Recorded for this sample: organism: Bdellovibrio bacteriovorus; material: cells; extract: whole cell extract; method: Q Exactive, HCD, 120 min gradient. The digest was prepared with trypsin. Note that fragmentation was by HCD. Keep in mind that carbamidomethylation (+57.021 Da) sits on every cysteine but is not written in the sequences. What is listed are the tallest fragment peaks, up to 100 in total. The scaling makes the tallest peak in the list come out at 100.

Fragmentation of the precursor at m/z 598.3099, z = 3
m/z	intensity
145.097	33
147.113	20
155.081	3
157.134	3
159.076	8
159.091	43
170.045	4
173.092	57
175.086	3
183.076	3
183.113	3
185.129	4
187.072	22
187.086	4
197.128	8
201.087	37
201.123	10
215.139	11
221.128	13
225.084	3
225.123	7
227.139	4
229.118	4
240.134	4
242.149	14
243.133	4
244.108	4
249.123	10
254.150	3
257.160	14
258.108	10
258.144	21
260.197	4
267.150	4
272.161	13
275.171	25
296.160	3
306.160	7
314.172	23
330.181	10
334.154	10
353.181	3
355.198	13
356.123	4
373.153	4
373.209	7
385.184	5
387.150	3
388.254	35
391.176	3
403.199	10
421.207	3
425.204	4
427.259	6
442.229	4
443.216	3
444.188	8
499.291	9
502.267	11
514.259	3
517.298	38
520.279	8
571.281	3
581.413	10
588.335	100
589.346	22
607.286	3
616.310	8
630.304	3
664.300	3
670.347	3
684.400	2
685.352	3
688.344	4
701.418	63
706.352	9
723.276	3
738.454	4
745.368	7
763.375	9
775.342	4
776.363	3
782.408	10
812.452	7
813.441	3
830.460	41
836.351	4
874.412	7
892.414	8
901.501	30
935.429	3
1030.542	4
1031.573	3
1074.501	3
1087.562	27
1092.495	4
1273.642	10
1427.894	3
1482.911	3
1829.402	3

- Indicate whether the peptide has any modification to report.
  No, nothing to report.

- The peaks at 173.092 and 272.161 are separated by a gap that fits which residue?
  The gap amounts to 99.069; the matching residue is valine (V) at residue mass 99.068.

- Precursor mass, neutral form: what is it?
  (m/z − 1.00728) × 3 = 1791.908 Da.

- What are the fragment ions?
  147.11 is y1, 275.17 is y2, 388.25 is y3, 517.30 is y4, 588.34 is y5, 701.42 is y6, 830.46 is y7, 901.50 is y8, 1030.54 is y9, 1087.56 is y10, 1273.64 is y11, 173.09 is b2, 272.16 is b3, 373.21 is b4, 520.28 is b5, 706.35 is b6, 763.38 is b7, 892.41 is b8, 1092.50 is b10, 257.16 is y2-H2O, 258.14 is y2-NH3, 499.29 is y4-H2O, 812.45 is y7-H2O, 813.44 is y7-NH3, 155.08 is b2-H2O, 254.15 is b3-H2O, 355.20 is b4-H2O, 502.27 is b5-H2O, 688.34 is b6-H2O, 745.37 is b7-H2O, 874.41 is b8-H2O, 145.10 is a2, 157.13 is int. IA-CO, 159.08 is int. GE-CO, 183.08 is int. EA-H2O, 183.11 is int. VT-H2O, 185.13 is int. IA, 187.07 is int. GE, 201.09 is int. EA, 201.12 is int. VT, 215.14 is int. EI-CO, 221.13 is int. TF-CO, 225.12 is int. EI-H2O, 242.15 is int. LQ, 243.13 is int. EI, 244.11 is int. WG, 249.12 is int. TF, 258.11 is int. GEA, 296.16 is int. AEI-H2O, 306.16 is int. FW-CO, 314.17 is int. AEI, 334.15 is int. FW, 373.15 is int. WGE, 387.15 is int. GEAE, 391.18 is int. FWG, 442.23 is int. AELQ, 443.22 is int. EAEI, 444.19 is int. WGEA, 159.09 is immonium W

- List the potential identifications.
  TAVTFWGEAEIAELQK
P(correct): 99%